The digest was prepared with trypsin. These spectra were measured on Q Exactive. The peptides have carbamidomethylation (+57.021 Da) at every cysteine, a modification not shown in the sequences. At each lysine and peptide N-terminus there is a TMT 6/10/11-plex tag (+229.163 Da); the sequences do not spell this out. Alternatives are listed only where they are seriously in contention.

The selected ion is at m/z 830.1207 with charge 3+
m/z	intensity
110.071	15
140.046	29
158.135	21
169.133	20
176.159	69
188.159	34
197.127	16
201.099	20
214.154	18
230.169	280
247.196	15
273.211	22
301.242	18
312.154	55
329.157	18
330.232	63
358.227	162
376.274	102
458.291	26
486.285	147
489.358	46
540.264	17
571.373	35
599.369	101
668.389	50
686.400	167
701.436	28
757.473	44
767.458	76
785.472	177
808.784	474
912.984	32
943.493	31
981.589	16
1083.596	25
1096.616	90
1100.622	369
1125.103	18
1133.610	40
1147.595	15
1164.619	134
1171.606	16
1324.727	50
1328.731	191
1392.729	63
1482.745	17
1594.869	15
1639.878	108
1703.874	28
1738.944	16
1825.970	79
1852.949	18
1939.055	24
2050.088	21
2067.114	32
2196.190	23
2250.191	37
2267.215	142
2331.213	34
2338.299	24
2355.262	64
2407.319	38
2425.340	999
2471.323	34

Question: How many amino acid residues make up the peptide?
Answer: Residues: 17.

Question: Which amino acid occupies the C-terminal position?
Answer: K, lysine.

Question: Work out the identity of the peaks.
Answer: intact tag (230.169), PVD internal (312.154), a1 (330.232), b1 (358.227), y1 (376.274), a2 (458.291), b2 (486.285), y2 (489.358), PVDID internal (540.264), a3 (571.373), b3 (599.369), b4-H2O (668.389), b4 (686.400), y4-CH4SO (701.436), a5 (757.473), b5-H2O (767.458), b5 (785.472), precursor-CH4SO(3+) (808.784), b7 (981.589), b8 (1096.616), y7-CH4SO (1100.622), y7-NH3 (1147.595), y7 (1164.619), b10 (1324.727), y9-CH4SO (1328.731), y9 (1392.729), b12 (1594.869), y12-CH4SO (1639.878), y12 (1703.874), y13-CH4SO (1738.944), y14-CH4SO (1825.970), b14 (1852.949), y15-CH4SO (1939.055), y16-CH4SO (2067.114)

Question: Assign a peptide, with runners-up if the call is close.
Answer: QQISVPVDIDNREEM[+15.9949]LK (prob. 0.99)

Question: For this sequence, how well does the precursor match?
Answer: Against the calculated m/z of 830.1209, the error is -0.2 ppm.

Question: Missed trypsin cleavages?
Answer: The peptide has 1, after R12.